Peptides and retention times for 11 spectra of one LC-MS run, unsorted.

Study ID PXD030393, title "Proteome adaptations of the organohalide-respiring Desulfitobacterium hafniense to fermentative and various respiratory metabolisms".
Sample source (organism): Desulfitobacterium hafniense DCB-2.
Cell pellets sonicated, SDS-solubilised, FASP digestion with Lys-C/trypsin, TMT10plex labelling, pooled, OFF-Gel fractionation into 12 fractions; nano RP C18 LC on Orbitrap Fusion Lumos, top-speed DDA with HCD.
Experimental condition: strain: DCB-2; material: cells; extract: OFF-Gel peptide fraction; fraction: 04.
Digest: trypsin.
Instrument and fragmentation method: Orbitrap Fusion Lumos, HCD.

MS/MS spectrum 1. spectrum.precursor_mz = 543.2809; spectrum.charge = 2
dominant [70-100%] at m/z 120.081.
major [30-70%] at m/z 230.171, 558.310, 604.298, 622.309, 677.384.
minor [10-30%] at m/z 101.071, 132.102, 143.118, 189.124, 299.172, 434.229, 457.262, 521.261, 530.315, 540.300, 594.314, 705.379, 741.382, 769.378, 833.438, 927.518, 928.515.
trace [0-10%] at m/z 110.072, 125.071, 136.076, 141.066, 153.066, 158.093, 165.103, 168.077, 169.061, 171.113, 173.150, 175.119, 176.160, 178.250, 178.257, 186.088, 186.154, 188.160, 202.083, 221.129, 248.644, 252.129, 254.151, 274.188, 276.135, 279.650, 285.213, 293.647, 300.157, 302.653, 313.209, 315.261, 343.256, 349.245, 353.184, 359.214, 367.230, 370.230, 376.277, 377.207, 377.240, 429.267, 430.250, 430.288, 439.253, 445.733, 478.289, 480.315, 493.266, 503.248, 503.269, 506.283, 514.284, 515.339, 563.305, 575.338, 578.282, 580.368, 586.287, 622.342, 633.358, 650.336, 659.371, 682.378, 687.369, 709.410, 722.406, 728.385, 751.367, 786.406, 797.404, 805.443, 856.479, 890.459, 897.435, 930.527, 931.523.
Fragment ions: 132.102 [y1] | 189.124 [y2] | 377.207 [b1] | 434.229 [b2] | 521.261 [b3] | 622.309 [b4] | 769.378 [b5] | 897.435 [b6] | 171.113 [y2-H2O] | 299.172 [y3-H2O] | 300.157 [y3-NH3] | 370.230 [b2-CH4SO] | 457.262 [b3-CH4SO] | 503.248 [b3-H2O] | 558.310 [b4-CH4SO] | 604.298 [b4-H2O] | 705.379 [b5-CH4SO] | 751.367 [b5-H2O] | 833.438 [b6-CH4SO] | 890.459 [b7-CH4SO] | 493.266 [a3] | 594.314 [a4] | 741.382 [a5] | 101.071 [immonium Q] | 120.081 [immonium F] | 230.171 [whole tag]
Assignment: (tmt)-M(ox)GSTFQGL (prob. 99%)
Retention time: 83.4 min

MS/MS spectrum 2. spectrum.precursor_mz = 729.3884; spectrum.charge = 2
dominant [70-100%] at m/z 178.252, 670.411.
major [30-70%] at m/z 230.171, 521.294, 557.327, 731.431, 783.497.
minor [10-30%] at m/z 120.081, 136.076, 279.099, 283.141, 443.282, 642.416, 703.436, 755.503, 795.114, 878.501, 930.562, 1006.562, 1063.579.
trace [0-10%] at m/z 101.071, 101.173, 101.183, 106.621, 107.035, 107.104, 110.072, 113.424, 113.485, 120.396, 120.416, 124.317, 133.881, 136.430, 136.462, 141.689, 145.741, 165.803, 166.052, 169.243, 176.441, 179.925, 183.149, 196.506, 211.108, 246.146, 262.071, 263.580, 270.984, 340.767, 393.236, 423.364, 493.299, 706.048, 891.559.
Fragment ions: 393.236 [b1] | 521.294 [b2] | 731.431 [b4] | 878.501 [b5] | 1006.562 [b7] | 1063.579 [b8] | 279.099 [y2-NH3] | 493.299 [a2] | 703.436 [a4] | 101.071 [immonium Q] | 120.081 [immonium F] | 136.076 [immonium Y] | 230.171 [whole tag]
Assignment: (tmt)-YQPIFAGGVNY (prob. 99%)
Retention time: 103.8 min

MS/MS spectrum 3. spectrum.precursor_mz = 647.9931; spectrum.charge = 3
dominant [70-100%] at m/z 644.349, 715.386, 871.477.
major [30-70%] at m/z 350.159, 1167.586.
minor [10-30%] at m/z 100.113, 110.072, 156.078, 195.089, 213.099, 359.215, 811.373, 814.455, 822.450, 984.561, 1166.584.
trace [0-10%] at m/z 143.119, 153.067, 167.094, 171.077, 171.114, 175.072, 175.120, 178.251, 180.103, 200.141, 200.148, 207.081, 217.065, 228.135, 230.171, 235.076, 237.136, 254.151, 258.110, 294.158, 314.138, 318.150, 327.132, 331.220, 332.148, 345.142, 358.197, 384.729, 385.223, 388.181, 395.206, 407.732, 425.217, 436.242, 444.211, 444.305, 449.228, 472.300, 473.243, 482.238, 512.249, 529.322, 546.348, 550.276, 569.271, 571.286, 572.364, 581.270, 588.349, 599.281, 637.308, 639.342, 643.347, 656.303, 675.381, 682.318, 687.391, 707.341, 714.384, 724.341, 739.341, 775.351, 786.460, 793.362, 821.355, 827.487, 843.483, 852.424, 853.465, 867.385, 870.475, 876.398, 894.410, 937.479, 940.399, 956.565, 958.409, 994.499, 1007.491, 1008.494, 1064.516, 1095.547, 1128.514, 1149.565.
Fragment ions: 156.078 [y1] | 213.099 [y2] | 350.159 [y3] | 449.228 [y4] | 550.276 [y5] | 637.308 [y6] | 724.341 [y7] | 811.373 [y8] | 958.409 [y9] | 1128.514 [y11] | 359.215 [b1] | 472.300 [b2] | 529.322 [b3] | 644.349 [b4] | 715.386 [b5] | 814.455 [b6] | 871.477 [b7] | 984.561 [b8] | 195.089 [y2-H2O] | 332.148 [y3-H2O] | 793.362 [y8-H2O] | 894.410 [y9-CH4SO] | 940.399 [y9-H2O] | 1007.491 [y10-CH4SO] | 1064.516 [y11-CH4SO] | 853.465 [b7-H2O] | 331.220 [a1] | 444.305 [a2] | 687.391 [a5] | 786.460 [a6] | 843.483 [a7] | 956.565 [a8] | 143.119 [int. IG-CO] | 171.114 [int. IG] | 175.072 [int. SS] | 207.081 [int. M(ox)S-CO] | 217.065 [int. M(ox)S-H2O] | 228.135 [int. AVG] | 235.076 [int. M(ox)S] | 237.136 [int. VH] | 294.158 [int. VHG] | 318.150 [int. GLM(ox)] | 395.206 [int. TVHG] | 425.217 [int. STVH] | 110.072 [immonium H] | 230.171 [whole tag] | 1008.494 [y10-CH4SO 13C]
Assignment: (tmt)-EIGDAVGLM(ox)SSSTVHGH (prob. 99%)
Retention time: 70.3 min

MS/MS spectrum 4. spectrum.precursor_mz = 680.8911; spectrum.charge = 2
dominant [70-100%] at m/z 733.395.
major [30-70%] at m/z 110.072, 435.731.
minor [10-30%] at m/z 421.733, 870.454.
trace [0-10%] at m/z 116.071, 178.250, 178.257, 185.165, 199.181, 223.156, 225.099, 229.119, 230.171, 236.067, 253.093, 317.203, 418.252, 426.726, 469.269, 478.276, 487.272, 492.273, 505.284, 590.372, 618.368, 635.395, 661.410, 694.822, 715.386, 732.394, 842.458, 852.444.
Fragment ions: 317.203 [b1] | 418.252 [b2] | 505.284 [b3] | 618.368 [b4] | 733.395 [b5] | 870.454 [b6] | 435.731 [b6^2] | 492.273 [b7^2] | 487.272 [b3-H2O] | 715.386 [b5-H2O] | 852.444 [b6-H2O] | 426.726 [b6-H2O^2] | 590.372 [a4] | 842.458 [a6] | 225.099 [int. DH-CO] | 229.119 [int. LD] | 253.093 [int. DH] | 110.072 [immonium H] | 230.171 [whole tag]
Assignment: (tmt)-STSLDHIIVF (prob. 99%)
Retention time: 106.0 min

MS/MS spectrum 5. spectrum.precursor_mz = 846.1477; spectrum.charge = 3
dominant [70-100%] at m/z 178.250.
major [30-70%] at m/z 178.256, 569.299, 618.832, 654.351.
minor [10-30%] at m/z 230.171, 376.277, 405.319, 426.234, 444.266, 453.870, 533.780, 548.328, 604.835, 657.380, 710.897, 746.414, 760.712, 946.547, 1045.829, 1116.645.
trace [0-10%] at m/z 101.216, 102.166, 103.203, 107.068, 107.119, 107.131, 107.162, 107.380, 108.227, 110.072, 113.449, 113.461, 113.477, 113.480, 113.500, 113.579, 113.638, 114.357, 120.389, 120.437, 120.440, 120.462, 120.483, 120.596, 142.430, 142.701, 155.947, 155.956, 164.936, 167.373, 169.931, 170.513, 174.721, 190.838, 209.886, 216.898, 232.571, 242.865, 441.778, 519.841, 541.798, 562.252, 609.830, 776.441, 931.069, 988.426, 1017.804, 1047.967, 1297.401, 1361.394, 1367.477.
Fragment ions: 376.277 [y1] | 548.328 [y3] | 776.441 [y5] | 946.547 [y7] | 1116.645 [y9] | 444.266 [b2] | 657.380 [b5] | 426.234 [b7^2] | 533.780 [b9^2] | 569.299 [b10^2] | 618.832 [b11^2] | 654.351 [b12^2] | 710.897 [b13^2] | 746.414 [b14^2] | 609.830 [b11-H2O^2] | 110.072 [immonium H] | 230.171 [whole tag]
Assignment: (tmt)-VDAAAHGTNAVAIAVVAVQ(deam)GDK(tmt) (prob. 98%)
Retention time: 101.4 min

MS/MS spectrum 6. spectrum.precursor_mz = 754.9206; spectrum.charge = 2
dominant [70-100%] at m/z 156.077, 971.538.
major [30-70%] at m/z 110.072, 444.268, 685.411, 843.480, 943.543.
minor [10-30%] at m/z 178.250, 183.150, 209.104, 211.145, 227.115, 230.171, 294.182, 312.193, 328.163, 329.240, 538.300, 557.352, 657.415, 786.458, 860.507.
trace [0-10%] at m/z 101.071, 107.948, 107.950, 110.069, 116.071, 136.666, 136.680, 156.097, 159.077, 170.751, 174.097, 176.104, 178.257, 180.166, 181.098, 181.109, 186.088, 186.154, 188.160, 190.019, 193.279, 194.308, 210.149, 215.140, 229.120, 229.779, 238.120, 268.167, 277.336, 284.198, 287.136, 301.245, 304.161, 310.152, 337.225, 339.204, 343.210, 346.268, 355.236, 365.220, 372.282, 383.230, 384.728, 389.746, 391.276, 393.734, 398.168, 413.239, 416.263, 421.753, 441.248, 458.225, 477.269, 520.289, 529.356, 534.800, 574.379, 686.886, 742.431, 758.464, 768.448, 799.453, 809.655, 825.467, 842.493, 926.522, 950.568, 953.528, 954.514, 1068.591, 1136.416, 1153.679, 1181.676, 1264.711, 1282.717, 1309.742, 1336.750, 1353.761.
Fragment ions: 156.077 [y1] | 227.115 [y2] | 328.163 [y3] | 441.248 [y4] | 538.300 [y5] | 329.240 [b1] | 444.268 [b2] | 557.352 [b3] | 685.411 [b4] | 786.458 [b5] | 843.480 [b6] | 971.538 [b7] | 1068.591 [b8] | 1181.676 [b9] | 1282.717 [b10] | 1353.761 [b11] | 209.104 [y2-H2O] | 310.152 [y3-H2O] | 520.289 [y5-H2O] | 768.448 [b5-H2O] | 825.467 [b6-H2O] | 953.528 [b7-H2O] | 954.514 [b7-NH3] | 1264.711 [b10-H2O] | 301.245 [a1] | 529.356 [a3] | 657.415 [a4] | 758.464 [a5] | 943.543 [a7] | 1153.679 [a9] | 159.077 [int. TG] | 183.150 [int. PL-CO] | 186.088 [int. GQ] | 211.145 [int. PL] | 215.140 [int. LT] | 229.120 [int. DL] | 287.136 [int. QTG] | 294.182 [int. PLT-H2O] | 312.193 [int. PLT] | 339.204 [int. QPL] | 383.230 [int. PLTA] | 458.225 [int. DLQT] | 101.071 [immonium Q] | 110.072 [immonium H] | 230.171 [whole tag]
Assignment: (tmt)-VDLQTGQPLTAH (prob. 99%)
Retention time: 78.2 min

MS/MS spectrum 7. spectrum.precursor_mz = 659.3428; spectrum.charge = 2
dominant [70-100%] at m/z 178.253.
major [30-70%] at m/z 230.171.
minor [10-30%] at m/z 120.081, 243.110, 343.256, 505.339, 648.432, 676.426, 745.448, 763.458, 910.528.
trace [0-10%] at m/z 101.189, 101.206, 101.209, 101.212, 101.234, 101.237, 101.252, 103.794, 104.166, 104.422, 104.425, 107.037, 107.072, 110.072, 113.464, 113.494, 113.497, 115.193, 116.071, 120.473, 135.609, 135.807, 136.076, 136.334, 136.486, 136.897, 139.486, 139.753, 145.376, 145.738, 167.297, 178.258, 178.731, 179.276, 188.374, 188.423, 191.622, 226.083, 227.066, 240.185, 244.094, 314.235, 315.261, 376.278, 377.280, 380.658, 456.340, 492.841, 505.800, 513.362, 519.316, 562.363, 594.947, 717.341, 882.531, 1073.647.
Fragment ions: 343.256 [b1] | 456.340 [b2] | 513.362 [b3] | 676.426 [b4] | 763.458 [b5] | 910.528 [b6] | 243.110 [y2-H2O] | 244.094 [y2-NH3] | 745.448 [b5-H2O] | 315.261 [a1] | 648.432 [a4] | 882.531 [a6] | 120.081 [immonium F] | 136.076 [immonium Y] | 230.171 [whole tag]
Assignment: (tmt)-ILGYSFM(ox)QN (prob. 99%)
Retention time: 102.3 min

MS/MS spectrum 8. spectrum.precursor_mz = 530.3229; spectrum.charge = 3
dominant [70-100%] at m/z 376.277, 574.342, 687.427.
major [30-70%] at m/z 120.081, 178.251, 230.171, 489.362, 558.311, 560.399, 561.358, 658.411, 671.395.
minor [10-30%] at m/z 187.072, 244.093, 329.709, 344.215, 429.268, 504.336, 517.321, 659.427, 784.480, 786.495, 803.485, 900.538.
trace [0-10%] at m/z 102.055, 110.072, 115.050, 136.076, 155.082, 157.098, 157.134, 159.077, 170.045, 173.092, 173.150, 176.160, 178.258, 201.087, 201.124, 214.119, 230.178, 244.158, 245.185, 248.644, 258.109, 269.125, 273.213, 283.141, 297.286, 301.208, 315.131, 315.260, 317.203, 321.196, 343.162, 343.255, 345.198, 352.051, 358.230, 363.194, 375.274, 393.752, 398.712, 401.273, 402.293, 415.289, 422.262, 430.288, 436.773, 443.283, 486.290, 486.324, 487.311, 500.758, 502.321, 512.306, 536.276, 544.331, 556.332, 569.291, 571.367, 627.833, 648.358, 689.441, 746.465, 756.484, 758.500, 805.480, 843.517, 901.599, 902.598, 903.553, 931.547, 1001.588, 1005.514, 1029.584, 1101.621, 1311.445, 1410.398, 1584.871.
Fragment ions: 376.277 [y1] | 504.336 [y2] | 561.358 [y3] | 658.411 [y4] | 329.709 [y4^2] | 805.480 [y5] | 344.215 [b1] | 443.283 [b2] | 558.311 [b3] | 671.395 [b4] | 784.480 [b5] | 931.547 [b6] | 486.324 [y2-H2O] | 487.311 [y2-NH3] | 244.158 [y2-NH3^2] | 544.331 [y3-NH3] | 321.196 [y4-NH3^2] | 415.289 [a2] | 756.484 [a5] | 903.553 [a6] | 283.141 [int. PGQ] | 120.081 [immonium F] | 230.171 [whole tag]
Assignment: (tmt)-NVN(deam)LIFPGQK(tmt) (prob. 98%)
Retention time: 94.5 min

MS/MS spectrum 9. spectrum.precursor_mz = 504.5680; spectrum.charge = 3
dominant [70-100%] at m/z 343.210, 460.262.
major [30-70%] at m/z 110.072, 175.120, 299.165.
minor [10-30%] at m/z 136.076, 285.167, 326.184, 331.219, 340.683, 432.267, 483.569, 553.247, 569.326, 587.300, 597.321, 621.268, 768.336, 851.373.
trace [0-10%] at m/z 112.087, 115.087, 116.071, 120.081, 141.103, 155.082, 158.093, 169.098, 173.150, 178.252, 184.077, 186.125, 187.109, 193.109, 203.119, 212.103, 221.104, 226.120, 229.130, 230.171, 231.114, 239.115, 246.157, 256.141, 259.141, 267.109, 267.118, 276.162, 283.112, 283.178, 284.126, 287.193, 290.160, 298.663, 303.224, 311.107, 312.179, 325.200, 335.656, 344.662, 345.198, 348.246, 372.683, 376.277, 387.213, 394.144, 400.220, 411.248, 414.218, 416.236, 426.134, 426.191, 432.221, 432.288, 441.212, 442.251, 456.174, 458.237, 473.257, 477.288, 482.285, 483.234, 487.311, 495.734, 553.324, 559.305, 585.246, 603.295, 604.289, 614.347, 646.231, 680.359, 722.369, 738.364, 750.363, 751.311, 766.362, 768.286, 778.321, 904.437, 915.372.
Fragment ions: 175.120 [y1] | 246.157 [y2] | 343.210 [y3] | 458.237 [y4] | 621.268 [y5] | 768.336 [y6] | 915.372 [y7] | 331.219 [b1] | 460.262 [b2] | 597.321 [b3] | 299.165 [b3^2] | 372.683 [b4^2] | 585.246 [b7^2] | 158.093 [y1-NH3] | 229.130 [y2-NH3] | 325.200 [y3-H2O] | 326.184 [y3-NH3] | 441.212 [y4-NH3] | 751.311 [y6-NH3] | 851.373 [y7-CH4SO] | 442.251 [b2-H2O] | 290.160 [b3-H2O^2] | 680.359 [b4-CH4SO] | 303.224 [a1] | 432.267 [a2] | 569.326 [a3] | 483.234 [prec-CH4SO^3] | 141.103 [int. PA-CO] | 169.098 [int. PA] | 239.115 [int. EH-CO] | 267.109 [int. EH] | 283.112 [int. FM(diox)-CO] | 284.126 [int. DPA] | 311.107 [int. FM(diox)] | 426.134 [int. FM(diox)D] | 110.072 [immonium H] | 112.087 [immonium R-NH3] | 120.081 [immonium F] | 230.171 [whole tag]
Assignment: (tmt)-TEHM(ox)FM(diox)DPAR (prob. 90%)
Retention time: 51.8 min

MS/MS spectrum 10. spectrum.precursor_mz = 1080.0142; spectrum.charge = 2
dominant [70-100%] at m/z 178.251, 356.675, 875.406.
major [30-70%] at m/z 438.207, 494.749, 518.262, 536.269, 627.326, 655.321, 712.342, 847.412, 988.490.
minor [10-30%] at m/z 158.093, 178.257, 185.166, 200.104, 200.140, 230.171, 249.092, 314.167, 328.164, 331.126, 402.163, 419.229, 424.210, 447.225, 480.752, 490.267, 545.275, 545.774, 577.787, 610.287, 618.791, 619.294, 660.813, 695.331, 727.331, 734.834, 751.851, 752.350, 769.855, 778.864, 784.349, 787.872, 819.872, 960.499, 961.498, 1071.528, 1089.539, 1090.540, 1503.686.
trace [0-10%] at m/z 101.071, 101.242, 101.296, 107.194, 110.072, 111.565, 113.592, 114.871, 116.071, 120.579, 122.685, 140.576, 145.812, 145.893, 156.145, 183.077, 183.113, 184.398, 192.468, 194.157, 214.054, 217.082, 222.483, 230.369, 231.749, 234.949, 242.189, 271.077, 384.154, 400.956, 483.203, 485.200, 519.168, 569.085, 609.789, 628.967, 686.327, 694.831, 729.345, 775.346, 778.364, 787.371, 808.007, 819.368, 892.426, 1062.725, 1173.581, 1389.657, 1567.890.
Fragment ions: 447.225 [b2] | 518.262 [b3] | 655.321 [b4] | 712.342 [b5] | 875.406 [b6] | 988.490 [b7] | 1089.539 [b8] | 545.275 [b8^2] | 618.791 [b9^2] | 819.368 [b13^2] | 1071.528 [b8-H2O] | 536.269 [b8-H2O^2] | 609.789 [b9-H2O^2] | 419.229 [a2] | 490.267 [a3] | 627.326 [a4] | 847.412 [a6] | 960.499 [a7] | 331.126 [int. TDN] | 402.163 [int. TDNA] | 101.071 [immonium Q] | 110.072 [immonium H] | 230.171 [whole tag] | 545.774 [b8^2 13C] | 619.294 [b9^2 13C] | 961.498 [a7 13C] | 1090.540 [b8 13C]
Assignment: (tmt)-GC(cam)AHGYLTM(ox)TDNAQVLY (prob. 99%)
Retention time: 82.3 min

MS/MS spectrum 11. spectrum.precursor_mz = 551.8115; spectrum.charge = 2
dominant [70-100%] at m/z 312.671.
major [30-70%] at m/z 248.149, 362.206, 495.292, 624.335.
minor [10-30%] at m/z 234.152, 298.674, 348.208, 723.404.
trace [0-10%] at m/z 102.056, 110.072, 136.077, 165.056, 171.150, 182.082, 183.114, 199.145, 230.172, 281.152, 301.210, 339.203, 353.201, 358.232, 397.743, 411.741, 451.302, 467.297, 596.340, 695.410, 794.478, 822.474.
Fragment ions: 182.082 [y1] | 281.152 [y2] | 301.210 [b1] | 358.232 [b2] | 495.292 [b3] | 624.335 [b4] | 312.671 [b4^2] | 723.404 [b5] | 362.206 [b5^2] | 822.474 [b6] | 411.741 [b6^2] | 353.201 [b5-H2O^2] | 467.297 [a3] | 596.340 [a4] | 695.410 [a5] | 794.478 [a6] | 171.150 [int. VV-CO] | 199.145 [int. VV] | 102.056 [immonium E] | 110.072 [immonium H] | 136.077 [immonium Y] | 230.172 [whole tag]
Assignment: (tmt)-AGHEVVVY (prob. 99%)
Retention time: 67.3 min